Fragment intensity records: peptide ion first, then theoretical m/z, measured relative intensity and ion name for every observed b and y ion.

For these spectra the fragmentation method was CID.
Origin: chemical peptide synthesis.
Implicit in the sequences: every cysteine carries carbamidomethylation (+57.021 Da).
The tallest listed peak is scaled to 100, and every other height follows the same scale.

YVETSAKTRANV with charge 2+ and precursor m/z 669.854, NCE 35
232.13   2% "y2"
263.14   35% "b2"
303.17   4% "y3"
380.23   1% "y7(2+)"
392.18   15% "b3"
423.74   10% "y8(2+)"
459.27   21% "y4"
474.27   58% "y9(2+)"
493.23   9% "b4"
518.77   22% "b9(2+)"
538.79   100% "y10(2+)"
554.29   27% "b10(2+)"
560.32   88% "y5"
580.26   12% "b5"
588.32   32% "y11(2+)"
611.31   73% "b11(2+)"
651.30   43% "b6"
688.41   63% "y6"
759.45   61% "y7"
779.39   7% "b7"
846.48   75% "y8"
880.44   14% "b8"
947.53   62% "y9"
1036.54   5% "b9"
1076.57   61% "y10"
1107.58   6% "b10"

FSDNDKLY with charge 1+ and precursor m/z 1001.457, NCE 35
423.26   5% "y3"
464.18   3% "b4"
538.29   2% "y4"
579.20   20% "b5"
652.33   5% "y5"
707.30   22% "b6"
767.36   5% "y6"
820.38   100% "b7"

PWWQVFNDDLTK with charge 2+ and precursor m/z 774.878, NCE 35
248.16   3% "y2"
284.14   38% "b2"
361.24   6% "y3"
470.22   16% "b3"
476.27   14% "y4"
591.30   10% "y5"
598.28   28% "b4"
633.31   3% "y10(2+)"
697.35   41% "b5"
705.34   26% "y6"
726.35   8% "y11(2+)"
844.41   13% "b6"
852.41   100% "y7"
951.48   59% "y8"
958.46   3% "b7"
1073.48   10% "b8"
1079.54   39% "y9"
1188.51   9% "b9"
1265.62   94% "y10"
1301.59   4% "b10"
1402.64   4% "b11"
1451.70   4% "y11"

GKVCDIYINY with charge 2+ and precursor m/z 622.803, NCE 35
182.08   7% "y1"
186.12   1% "b2"
280.63   1% "b5(2+)"
296.12   52% "y2"
409.21   17% "y3"
418.70   2% "b7(2+)"
445.22   11% "b4"
475.24   11% "b8(2+)"
532.27   68% "b9(2+)"
560.25   8% "b5"
572.27   54% "y4"
594.29   4% "y9(2+)"
673.33   74% "b6"
685.36   5% "y5"
800.38   4% "y6"
836.40   39% "b7"
949.48   100% "b8"
960.41   2% "y7"
1059.48   3% "y8"
1063.52   35% "b9"

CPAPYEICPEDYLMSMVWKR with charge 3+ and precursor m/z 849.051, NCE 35
329.13   14% "b3"
469.24   1% "y7(2+)"
489.29   4% "y3"
525.78   1% "y8(2+)"
588.36   5% "y4"
589.24   2% "b5"
607.31   4% "y9(2+)"
664.83   3% "y10(2+)"
718.29   4% "b6"
719.40   4% "y5"
777.88   6% "y12(2+)"
806.43   10% "y6"
831.37   7% "b7"
857.89   7% "y13(2+)"
914.43   15% "y14(2+)"
937.47   9% "y7"
978.95   11% "y15(2+)"
991.40   6% "b8"
1050.56   4% "y8"
1060.49   10% "y16(2+)"
1109.01   100% "y17(2+)"
1144.53   18% "y18(2+)"
1193.06   1% "y19(2+)"
1213.62   4% "y9"
1328.65   1% "y10"
1332.52   4% "b11"
1495.59   1% "b12"
1554.74   3% "y12"

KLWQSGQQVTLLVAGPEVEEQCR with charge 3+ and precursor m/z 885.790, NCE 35
335.15   2% "y2"
428.27   2% "b3"
463.21   4% "y3"
523.73   19% "y8(2+)"
528.29   1% "b9(2+)"
552.24   10% "y9(2+)"
556.32   3% "b4"
587.76   4% "y10(2+)"
592.25   10% "y4"
635.35   2% "b11(2+)"
637.30   6% "y11(2+)"
643.36   1% "b5"
691.89   17% "b12(2+)"
700.38   3% "b6"
721.29   17% "y5"
741.43   41% "b13(2+)"
750.38   2% "y13(2+)"
776.95   86% "b14(2+)"
800.90   1% "y14(2+)"
805.46   69% "b15(2+)"
820.36   8% "y6"
828.44   3% "b7"
850.44   3% "y15(2+)"
853.98   5% "b16(2+)"
918.50   4% "b17(2+)"
949.40   1% "y7"
956.49   2% "b8"
968.04   12% "b18(2+)"
1032.56   11% "b19(2+)"
1046.46   67% "y8"
1050.52   1% "y19(2+)"
1055.56   2% "b9"
1097.08   9% "b20(2+)"
1103.48   100% "y9"
1161.11   6% "b21(2+)"
1174.52   29% "y10"
1241.13   3% "b22(2+)"
1269.69   2% "b11"
1273.58   5% "y11"
1382.78   1% "b12"
1481.85   4% "b13"
1552.88   5% "b14"
1609.91   5% "b15"

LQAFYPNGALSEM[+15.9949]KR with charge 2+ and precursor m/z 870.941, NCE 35
313.19   5% "b3"
425.73   1% "y7(2+)"
450.25   2% "y3"
460.26   4% "b4"
511.26   1% "y9(2+)"
559.78   8% "y10(2+)"
579.29   2% "y4"
623.32   8% "b5"
641.32   9% "y11(2+)"
666.32   8% "y5"
714.85   9% "y12(2+)"
750.37   20% "y13(2+)"
779.41   7% "y6"
783.88   2% "b14(2+)"
814.40   4% "y14(2+)"
834.41   5% "b7"
850.45   4% "y7"
907.47   6% "y8"
962.47   2% "b9"
1021.51   3% "y9"
1075.56   2% "b10"
1118.56   100% "y10"
1281.63   18% "y11"
1291.63   1% "b12"
1428.69   4% "y12"
1499.73   6% "y13"
1566.76   1% "b14"

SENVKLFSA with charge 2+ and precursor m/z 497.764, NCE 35
177.09   21% "y2"
217.08   42% "b2"
324.16   8% "y3"
331.12   13% "b3"
389.73   7% "y7(2+)"
409.72   3% "b7(2+)"
430.19   41% "b4"
437.24   9% "y4"
453.24   18% "b8(2+)"
454.25   9% "y8(2+)"
558.29   6% "b5"
565.33   61% "y5"
664.40   22% "y6"
671.37   14% "b6"
778.45   100% "y7"
818.44   61% "b7"
905.47   11% "b8"

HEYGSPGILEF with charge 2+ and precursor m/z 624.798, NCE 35
267.11   1% "b2"
295.13   8% "y2"
408.21   18% "y3"
421.20   4% "b8(2+)"
430.17   2% "b3"
477.74   23% "b9(2+)"
487.19   2% "b4"
542.26   100% "b10(2+)"
574.23   30% "b5"
578.32   2% "y5"
675.37   31% "y6"
728.30   2% "b7"
762.40   2% "y7"
819.42   1% "y8"
841.38   48% "b8"
954.47   26% "b9"
1083.51   12% "b10"

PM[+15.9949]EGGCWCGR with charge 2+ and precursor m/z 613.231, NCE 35
175.12   2% "y1"
232.14   7% "y2"
245.10   20% "b2"
369.64   2% "y5(2+)"
374.14   16% "b3"
392.17   20% "y3"
398.15   2% "y6(2+)"
426.67   7% "y7(2+)"
431.16   7% "b4"
488.18   4% "b5"
491.19   5% "y8(2+)"
564.70   38% "y9(2+)"
578.25   23% "y4"
648.21   4% "b6"
738.28   7% "y5"
795.30   20% "y6"
834.29   7% "b7"
852.32   59% "y7"
981.37   100% "y8"
994.32   5% "b8"
1051.34   7% "b9"
1128.40   9% "y9"